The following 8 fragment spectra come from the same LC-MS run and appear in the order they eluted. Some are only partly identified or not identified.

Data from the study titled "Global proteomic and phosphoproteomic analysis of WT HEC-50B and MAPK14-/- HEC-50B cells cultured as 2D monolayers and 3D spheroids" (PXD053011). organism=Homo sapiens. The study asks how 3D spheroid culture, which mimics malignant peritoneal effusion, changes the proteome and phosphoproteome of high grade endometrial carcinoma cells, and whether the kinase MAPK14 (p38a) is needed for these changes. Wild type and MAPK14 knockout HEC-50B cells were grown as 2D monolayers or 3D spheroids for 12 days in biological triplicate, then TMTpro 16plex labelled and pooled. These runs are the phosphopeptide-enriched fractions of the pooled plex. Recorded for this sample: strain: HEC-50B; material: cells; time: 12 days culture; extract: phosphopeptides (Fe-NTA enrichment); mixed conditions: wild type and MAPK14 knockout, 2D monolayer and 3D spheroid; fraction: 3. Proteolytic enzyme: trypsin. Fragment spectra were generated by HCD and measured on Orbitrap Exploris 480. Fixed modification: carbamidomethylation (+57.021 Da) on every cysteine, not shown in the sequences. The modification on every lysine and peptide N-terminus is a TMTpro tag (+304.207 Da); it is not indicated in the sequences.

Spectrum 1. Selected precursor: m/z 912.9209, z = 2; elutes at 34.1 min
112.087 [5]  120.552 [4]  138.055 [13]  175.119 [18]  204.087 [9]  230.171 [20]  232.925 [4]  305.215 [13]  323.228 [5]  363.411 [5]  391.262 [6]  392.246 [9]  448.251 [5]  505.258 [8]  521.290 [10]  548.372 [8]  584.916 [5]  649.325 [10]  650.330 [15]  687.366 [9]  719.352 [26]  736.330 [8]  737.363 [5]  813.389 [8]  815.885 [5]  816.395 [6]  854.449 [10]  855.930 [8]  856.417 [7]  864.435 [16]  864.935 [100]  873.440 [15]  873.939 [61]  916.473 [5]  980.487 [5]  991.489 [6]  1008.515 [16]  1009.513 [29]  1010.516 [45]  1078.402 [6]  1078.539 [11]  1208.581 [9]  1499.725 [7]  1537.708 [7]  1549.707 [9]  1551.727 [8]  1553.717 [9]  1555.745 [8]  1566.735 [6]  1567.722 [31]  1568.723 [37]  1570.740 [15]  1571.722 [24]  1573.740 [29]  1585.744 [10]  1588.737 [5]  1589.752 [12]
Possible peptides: {"SEES[Phospho]PVYSNSSVR": "almost certain, 99%"}
Annotated peaks:
* 112.087 = imm(R-NH3)
* 175.119 = y1
* 305.215 = tag ion
* 392.246 = b1
* 448.251 = y4
* 521.290 = b2
* 649.325 = y6
* 650.330 = b3
* 719.352 = b4-H3PO4
* 816.395 = b5-H3PO4
* 991.489 = y9-NH3
* 1008.515 = y9
* 1078.539 = b7-H3PO4

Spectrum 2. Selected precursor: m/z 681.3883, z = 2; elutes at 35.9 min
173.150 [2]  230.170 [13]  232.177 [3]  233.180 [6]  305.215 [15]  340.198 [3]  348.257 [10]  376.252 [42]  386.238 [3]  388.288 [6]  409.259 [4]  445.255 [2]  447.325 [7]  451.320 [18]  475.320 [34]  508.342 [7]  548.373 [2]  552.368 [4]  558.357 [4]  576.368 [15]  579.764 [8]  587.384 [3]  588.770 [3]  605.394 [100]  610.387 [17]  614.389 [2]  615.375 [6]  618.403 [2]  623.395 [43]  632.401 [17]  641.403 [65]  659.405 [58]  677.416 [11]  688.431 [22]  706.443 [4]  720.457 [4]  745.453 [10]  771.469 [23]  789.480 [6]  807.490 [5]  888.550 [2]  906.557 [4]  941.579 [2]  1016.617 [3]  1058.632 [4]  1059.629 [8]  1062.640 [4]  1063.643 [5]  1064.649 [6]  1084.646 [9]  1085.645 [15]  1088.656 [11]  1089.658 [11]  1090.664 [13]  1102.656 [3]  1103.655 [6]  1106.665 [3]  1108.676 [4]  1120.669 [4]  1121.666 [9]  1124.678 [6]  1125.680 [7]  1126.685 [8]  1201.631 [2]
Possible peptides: {"AVTT[Phospho]PGK": "almost certain, 98%"}
Annotated peaks:
* 305.215 = tag ion
* 348.257 = a1
* 376.252 = b1
* 447.325 = a2
* 451.320 = y1
* 475.320 = b2
* 508.342 = y2
* 548.373 = a3
* 558.357 = b3-H2O
* 576.368 = b3
* 587.384 = y3-H2O
* 605.394 = y3
* 632.401 = parent-H3PO4^2+
* 659.405 = b4-H3PO4
* 688.431 = y4-H3PO4
* 789.480 = y5-H3PO4
* 888.550 = y6-H3PO4

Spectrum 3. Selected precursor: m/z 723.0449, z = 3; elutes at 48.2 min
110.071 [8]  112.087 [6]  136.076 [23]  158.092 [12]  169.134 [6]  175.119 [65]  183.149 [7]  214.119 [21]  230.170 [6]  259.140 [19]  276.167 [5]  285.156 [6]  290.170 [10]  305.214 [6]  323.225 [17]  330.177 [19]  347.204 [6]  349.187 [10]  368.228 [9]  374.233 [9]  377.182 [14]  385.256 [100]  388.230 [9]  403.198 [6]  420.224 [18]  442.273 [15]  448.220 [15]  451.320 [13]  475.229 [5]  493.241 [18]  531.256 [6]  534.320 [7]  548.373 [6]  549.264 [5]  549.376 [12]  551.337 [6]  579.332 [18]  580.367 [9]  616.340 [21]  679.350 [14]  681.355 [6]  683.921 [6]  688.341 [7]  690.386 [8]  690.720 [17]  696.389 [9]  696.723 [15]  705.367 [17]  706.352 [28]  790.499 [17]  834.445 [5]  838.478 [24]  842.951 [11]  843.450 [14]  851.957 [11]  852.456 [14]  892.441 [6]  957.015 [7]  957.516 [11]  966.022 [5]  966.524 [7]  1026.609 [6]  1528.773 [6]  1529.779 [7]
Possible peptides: {"TQLSQGRSS[Phospho]PQLDPLR": "more likely than not, 65%", "TQLS[Phospho]QGRSSPQLDPLR": "less likely, 10%", "TQLSQGRS[Phospho]SPQLDPLR": "less likely, 10%"}
Annotated peaks (top candidate):
* 112.087 = imm(R-NH3)
* 158.092 = y1-NH3
* 175.119 = y1
* 305.214 = tag ion
* 368.228 = y3-NH3
* 385.256 = y3
* 534.320 = b2
* 616.340 = b9-H3PO4^2+
* 690.386 = parent-H3PO4^3+
* 690.720 = parent-H3PO4^3+ iso1
* 838.478 = y7
* 842.951 = b13-H3PO4^2+
* 843.450 = b13-H3PO4^2+ iso1

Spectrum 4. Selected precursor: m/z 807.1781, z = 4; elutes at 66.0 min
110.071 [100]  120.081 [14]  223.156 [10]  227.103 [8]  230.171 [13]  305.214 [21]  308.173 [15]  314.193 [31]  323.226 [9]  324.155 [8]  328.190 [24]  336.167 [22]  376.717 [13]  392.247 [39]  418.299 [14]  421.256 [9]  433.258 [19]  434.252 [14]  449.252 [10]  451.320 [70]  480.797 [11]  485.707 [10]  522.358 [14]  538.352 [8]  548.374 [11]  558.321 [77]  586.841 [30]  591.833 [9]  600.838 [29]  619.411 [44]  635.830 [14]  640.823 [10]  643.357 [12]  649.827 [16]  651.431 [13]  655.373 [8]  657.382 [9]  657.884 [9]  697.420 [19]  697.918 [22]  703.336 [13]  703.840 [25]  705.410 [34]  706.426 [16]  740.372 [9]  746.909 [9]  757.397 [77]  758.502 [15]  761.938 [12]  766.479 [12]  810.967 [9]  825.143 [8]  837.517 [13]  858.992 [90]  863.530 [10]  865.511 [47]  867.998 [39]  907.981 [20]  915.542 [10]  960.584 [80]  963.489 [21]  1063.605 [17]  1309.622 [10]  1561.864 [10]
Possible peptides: {"SPS[Phospho]PPLPTHIPPEPPRT[Phospho]PPFPAK": "almost certain, 98%"}
Annotated peaks:
* 110.071 = imm(H)
* 120.081 = imm(F)
* 227.103 = internal-PE
* 305.214 = tag ion
* 324.155 = internal-PPE
* 336.167 = internal-PTH
* 392.247 = b1
* 449.252 = internal-LPTH
* 451.320 = y1
* 480.797 = y6^2+
* 522.358 = y2
* 558.321 = b3-H3PO4
* 600.838 = b9-H3PO4^2+
* 619.411 = y3
* 640.823 = b9-H2O^2+
* 643.357 = y14^3+
* 649.827 = b9^2+
* 655.373 = b4-H3PO4
* 657.382 = b10-H3PO4^2+
* 657.884 = b10-H3PO4^2+ iso1
* 697.420 = y10-H3PO4^2+
* 697.918 = y10-H3PO4^2+ iso1
* 761.938 = y11-H3PO4^2+
* 766.479 = y4
* 858.992 = y13-H3PO4^2+
* 863.530 = y5
* 865.511 = b6-H3PO4
* 907.981 = y13^2+
* 915.542 = y14-H3PO4^2+
* 960.584 = y6
* 963.489 = b6
* 1063.605 = b8-H3PO4

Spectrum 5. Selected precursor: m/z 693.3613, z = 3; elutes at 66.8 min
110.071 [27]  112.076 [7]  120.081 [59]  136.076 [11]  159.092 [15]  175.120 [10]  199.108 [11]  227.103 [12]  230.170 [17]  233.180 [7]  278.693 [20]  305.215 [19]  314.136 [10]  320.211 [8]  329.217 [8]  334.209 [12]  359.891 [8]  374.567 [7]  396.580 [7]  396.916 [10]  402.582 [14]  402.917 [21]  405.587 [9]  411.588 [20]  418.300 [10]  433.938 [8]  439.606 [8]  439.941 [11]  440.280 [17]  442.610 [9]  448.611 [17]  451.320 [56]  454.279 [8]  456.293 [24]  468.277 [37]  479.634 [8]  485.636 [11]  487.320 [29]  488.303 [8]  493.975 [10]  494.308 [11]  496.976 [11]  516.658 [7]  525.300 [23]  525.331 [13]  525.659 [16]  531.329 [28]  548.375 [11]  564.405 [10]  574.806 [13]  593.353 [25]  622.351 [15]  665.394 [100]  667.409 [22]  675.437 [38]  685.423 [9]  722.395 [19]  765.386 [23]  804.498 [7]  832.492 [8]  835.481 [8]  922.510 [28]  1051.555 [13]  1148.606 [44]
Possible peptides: {"LS[Phospho]PTFPESIEHPLAR": "almost certain, 98%"}
Annotated peaks:
* 110.071 = imm(H)
* 120.081 = imm(F)
* 175.120 = y1
* 305.215 = tag ion
* 314.136 = internal-PES
* 418.300 = b1
* 456.293 = y4
* 487.320 = b2-H3PO4
* 574.806 = y10^2+
* 593.353 = y5
* 685.423 = b4-H3PO4
* 722.395 = y6
* 765.386 = b4-H2O
* 832.492 = b5-H3PO4
* 835.481 = y7
* 922.510 = y8
* 1051.555 = y9
* 1148.606 = y10

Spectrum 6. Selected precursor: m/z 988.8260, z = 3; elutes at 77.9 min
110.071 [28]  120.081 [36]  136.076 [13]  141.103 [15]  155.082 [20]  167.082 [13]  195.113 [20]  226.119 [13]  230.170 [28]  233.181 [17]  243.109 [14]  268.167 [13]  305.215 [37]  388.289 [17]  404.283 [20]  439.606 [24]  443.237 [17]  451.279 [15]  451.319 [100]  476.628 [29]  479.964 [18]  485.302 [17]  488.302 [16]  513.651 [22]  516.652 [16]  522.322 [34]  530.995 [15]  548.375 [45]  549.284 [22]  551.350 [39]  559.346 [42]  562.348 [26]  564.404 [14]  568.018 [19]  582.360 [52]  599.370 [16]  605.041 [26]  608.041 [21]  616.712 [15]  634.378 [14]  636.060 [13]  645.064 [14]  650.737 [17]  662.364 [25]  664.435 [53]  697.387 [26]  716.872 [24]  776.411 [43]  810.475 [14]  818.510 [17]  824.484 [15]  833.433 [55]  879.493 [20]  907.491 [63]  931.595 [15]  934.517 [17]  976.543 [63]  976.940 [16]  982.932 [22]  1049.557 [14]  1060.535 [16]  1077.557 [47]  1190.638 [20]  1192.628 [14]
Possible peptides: {"EDLNGPFLNQLETDPS[Phospho]LDMK": "almost certain, 99%"}
Annotated peaks:
* 120.081 = imm(F)
* 305.215 = tag ion
* 451.319 = y1
* 549.284 = b2
* 582.360 = y2
* 634.378 = a3
* 662.364 = b3
* 697.387 = y3
* 776.411 = b4
* 810.475 = y4
* 833.433 = b5
* 879.493 = y5-H3PO4
* 976.543 = y6-H3PO4
* 1049.557 = a7
* 1060.535 = b7-NH3
* 1077.557 = b7
* 1190.638 = b8
* 1192.628 = y8-H3PO4

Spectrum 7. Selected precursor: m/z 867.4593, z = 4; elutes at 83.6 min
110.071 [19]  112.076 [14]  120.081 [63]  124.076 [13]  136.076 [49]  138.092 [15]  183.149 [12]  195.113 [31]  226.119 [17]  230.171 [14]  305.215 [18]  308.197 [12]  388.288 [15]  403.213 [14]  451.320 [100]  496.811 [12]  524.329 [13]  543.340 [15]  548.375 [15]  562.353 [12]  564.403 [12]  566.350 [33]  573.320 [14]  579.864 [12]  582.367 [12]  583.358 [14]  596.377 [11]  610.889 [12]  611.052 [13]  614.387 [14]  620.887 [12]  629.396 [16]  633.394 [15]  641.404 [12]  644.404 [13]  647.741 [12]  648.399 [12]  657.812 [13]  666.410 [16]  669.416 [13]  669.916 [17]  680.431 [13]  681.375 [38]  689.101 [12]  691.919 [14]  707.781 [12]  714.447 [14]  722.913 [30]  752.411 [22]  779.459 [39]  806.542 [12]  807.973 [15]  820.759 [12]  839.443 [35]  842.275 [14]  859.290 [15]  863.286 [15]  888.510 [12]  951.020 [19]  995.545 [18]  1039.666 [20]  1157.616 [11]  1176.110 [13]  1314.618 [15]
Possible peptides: {"VLS[Phospho]PLRSPPLIGSESAYESFLSADDK": "more likely than not, 65%", "VLSPLRS[Phospho]PPLIGSESAYESFLSADDK": "less likely, 25%"}
Annotated peaks (top candidate):
* 120.081 = imm(F)
* 136.076 = imm(Y)
* 195.113 = internal-PP
* 305.215 = tag ion
* 308.197 = internal-PPL
* 451.320 = y1
* 566.350 = y2
* 681.375 = y3
* 722.913 = b10^2+
* 752.411 = y4
* 779.459 = b11^2+
* 807.973 = b12^2+
* 839.443 = y5
* 1039.666 = b7-H3PO4

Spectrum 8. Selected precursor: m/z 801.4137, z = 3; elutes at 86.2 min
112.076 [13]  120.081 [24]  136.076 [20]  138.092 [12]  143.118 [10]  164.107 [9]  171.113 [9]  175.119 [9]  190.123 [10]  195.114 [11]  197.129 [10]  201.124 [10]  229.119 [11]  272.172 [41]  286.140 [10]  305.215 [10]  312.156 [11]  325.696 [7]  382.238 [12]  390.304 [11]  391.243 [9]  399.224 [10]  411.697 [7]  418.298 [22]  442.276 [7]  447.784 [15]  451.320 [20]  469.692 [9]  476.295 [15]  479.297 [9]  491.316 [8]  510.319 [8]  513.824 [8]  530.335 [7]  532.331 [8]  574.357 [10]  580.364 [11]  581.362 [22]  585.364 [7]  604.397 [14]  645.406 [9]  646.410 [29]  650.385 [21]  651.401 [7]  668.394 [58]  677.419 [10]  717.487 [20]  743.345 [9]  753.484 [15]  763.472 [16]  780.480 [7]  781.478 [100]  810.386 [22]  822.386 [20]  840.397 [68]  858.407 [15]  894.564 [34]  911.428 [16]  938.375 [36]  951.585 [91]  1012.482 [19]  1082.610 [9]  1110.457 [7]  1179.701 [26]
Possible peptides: {"LYSLLGIDLTAPSNNSS[Phospho]PR": "highly likely, 85%", "LYSLLGIDLTAPSNNS[Phospho]SPR": "less likely, 10%"}
Annotated peaks (top candidate):
* 136.076 = imm(Y)
* 143.118 = internal-LG-CO
* 171.113 = internal-LG
* 175.119 = y1
* 201.124 = internal-SL
* 229.119 = internal-ID
* 272.172 = y2
* 286.140 = internal-GID
* 305.215 = tag ion
* 390.304 = a1
* 399.224 = internal-LGID
* 418.298 = b1
* 469.692 = y8^2+
* 581.362 = b2
* 650.385 = b3-H2O
* 668.394 = b3
* 743.345 = y7-H3PO4
* 753.484 = a4
* 763.472 = b4-H2O
* 781.478 = b4
* 840.397 = y8-H3PO4
* 894.564 = b5
* 938.375 = y8
* 951.585 = b6
* 1012.482 = y10-H3PO4
* 1110.457 = y10
* 1179.701 = b8